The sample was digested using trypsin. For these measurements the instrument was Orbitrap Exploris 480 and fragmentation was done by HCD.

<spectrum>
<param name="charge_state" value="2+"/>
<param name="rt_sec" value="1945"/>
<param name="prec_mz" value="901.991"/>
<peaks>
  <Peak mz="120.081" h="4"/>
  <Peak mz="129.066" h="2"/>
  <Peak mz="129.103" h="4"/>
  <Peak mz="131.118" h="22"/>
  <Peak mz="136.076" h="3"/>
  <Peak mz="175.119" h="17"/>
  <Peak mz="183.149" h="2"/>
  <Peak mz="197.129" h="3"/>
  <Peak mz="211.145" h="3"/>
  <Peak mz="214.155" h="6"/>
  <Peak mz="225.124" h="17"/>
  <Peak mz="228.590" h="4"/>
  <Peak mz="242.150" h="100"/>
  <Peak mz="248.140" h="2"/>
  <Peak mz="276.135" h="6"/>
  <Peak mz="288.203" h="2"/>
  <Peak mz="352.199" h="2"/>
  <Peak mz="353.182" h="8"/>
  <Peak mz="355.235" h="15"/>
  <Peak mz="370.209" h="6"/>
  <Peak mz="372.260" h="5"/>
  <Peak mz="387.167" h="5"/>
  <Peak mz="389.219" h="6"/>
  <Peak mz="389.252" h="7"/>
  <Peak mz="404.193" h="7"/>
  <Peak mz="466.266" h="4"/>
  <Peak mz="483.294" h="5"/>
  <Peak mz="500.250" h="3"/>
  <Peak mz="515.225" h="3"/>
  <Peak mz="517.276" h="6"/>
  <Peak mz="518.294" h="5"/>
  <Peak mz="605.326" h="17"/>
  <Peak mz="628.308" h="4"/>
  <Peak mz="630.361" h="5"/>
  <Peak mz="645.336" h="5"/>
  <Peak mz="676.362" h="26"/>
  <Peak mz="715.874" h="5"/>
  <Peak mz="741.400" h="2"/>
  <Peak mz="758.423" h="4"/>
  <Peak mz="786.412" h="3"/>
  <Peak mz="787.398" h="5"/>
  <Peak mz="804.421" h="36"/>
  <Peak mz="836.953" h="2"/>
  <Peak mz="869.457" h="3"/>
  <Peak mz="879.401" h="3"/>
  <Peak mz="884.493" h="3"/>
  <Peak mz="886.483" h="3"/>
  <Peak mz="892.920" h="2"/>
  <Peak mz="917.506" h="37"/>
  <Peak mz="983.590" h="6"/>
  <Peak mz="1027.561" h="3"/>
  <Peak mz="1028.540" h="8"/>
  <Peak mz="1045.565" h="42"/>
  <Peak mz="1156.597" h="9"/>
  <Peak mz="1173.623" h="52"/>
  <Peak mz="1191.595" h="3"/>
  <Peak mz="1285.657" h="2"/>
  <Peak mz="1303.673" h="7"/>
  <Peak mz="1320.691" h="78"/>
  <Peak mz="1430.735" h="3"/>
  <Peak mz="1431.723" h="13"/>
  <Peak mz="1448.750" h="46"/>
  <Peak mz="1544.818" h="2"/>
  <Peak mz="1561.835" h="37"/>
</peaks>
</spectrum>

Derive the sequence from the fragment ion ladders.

The precursor appears at m/z 901.991 with charge 2+; its neutral mass is 1801.967 Da.

y-ion ladder, read starting at the C-terminus, from H2O plus a proton (19.018):
y1 175.119: +156.101 = R
y2 288.203: +113.084 = L/I
y3 389.252: +101.049 = T
y4 518.294: +129.042 = E
y5 605.326: +87.032 = S
y6 676.362: +71.036 = A
y7 804.421: +128.059 = Q
y8 917.506: +113.085 = L/I
y9 1045.565: +128.059 = Q
y10 1173.623: +128.058 = Q
y11 1320.691: +147.068 = F
y12 1448.750: +128.059 = Q
y13 1561.835: +113.085 = L/I
Delta mass, final y ion to intact peptide (MH+): 241.14 = tentatively L/I + Q, order unknown

b ions: N-terminus first, starting mass one proton (1.007):
b2 242.150: +241.143 = tentatively L/I + Q, order unknown
b3 355.235: +113.085 = L/I
b4 483.294: +128.059 = Q
b5 630.361: +147.067 = F
b6 758.423: +128.062 = Q
b7 886.483: +128.060 = Q

The steps fix <241.143>LQFQQLQASETLR, where a mass stands for residues that they leave open. Mass does not tell L from I, so L stands for either.

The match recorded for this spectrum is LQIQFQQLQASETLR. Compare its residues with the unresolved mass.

LQ accounts for the 241.143 gap (calc. 241.143).
Its calculated mass is 1801.969 Da, and the precursor gives 1801.967.

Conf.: almost certain, 99%
Identified fragments:
mz,ion
175.119,y1
288.203,y2
389.252,y3
518.294,y4
605.326,y5
676.362,y6
804.421,y7
917.506,y8
1045.565,y9
1173.623,y10
1320.691,y11
1448.750,y12
1561.835,y13
242.150,b2
355.235,b3
483.294,b4
630.361,b5
758.423,b6
886.483,b7
786.412,y7-H2O
787.398,y7-NH3
1027.561,y9-H2O
1028.540,y9-NH3
1156.597,y10-NH3
1303.673,y11-NH3
1430.735,y12-H2O
1431.723,y12-NH3
715.874,y12-H2O(2+)
1544.818,y13-NH3
225.124,b2-NH3
466.266,b4-NH3
741.400,b6-NH3
869.457,b7-NH3
214.155,a2
248.140,int(QF-CO)
276.135,int(QF)
370.209,int(QIQ)
389.219,int(IQF)
404.193,int(QFQ)
517.276,int(QIQF)
120.081,Imm-F